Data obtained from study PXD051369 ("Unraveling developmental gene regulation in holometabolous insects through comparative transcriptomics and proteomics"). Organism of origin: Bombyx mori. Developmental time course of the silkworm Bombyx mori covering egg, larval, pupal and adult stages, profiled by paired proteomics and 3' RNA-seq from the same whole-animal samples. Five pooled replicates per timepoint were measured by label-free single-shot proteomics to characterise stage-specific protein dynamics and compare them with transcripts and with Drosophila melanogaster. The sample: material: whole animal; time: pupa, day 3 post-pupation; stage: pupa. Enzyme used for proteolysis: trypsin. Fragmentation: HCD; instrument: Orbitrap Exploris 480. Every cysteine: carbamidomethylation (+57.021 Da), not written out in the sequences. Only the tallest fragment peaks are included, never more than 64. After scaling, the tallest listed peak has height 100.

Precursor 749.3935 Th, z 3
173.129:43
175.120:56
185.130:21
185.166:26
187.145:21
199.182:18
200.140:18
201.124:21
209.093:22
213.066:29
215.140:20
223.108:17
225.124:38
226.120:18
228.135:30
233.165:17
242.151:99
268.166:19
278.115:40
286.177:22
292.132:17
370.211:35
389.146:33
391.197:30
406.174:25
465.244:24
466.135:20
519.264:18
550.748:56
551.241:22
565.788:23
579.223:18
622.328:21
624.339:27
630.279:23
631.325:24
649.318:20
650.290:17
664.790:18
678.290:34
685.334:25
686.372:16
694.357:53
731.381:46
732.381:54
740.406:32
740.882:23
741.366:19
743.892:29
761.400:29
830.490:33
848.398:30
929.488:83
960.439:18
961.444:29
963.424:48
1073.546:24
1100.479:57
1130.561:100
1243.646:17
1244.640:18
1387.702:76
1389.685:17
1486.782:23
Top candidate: LQQYNLVGSLGGSPAHYASGVK - fairly high
Theoretical neutral mass: 2245.1491 Da
Error: +4.2 ppm
Bonds covered: 10 of 21
Protein: Cuticle protein (A0A8R2C6Q2)
Order taken from the database: L1-Q2, Y4-L6, G8-S9, G12-S13, P14-A15, Y17-K22
Assigned peaks: 624.339 -> y6; 761.400 -> y7; 929.488 -> y9; 465.244 -> y9++; 1073.546 -> y11; 1130.561 -> y12; 565.788 -> y12++; 1243.646 -> y13; 622.328 -> y13++; 1387.702 -> y15; 694.357 -> y15++; 1486.782 -> y16; 743.892 -> y16++; 242.151 -> b2; 370.211 -> b3; 286.177 -> y3-NH3; 225.124 -> b2-NH3; 228.135 -> internal-LGG; 391.197 -> internal-YNL; 406.174 -> internal-QYN; 1244.640 -> y13 M+1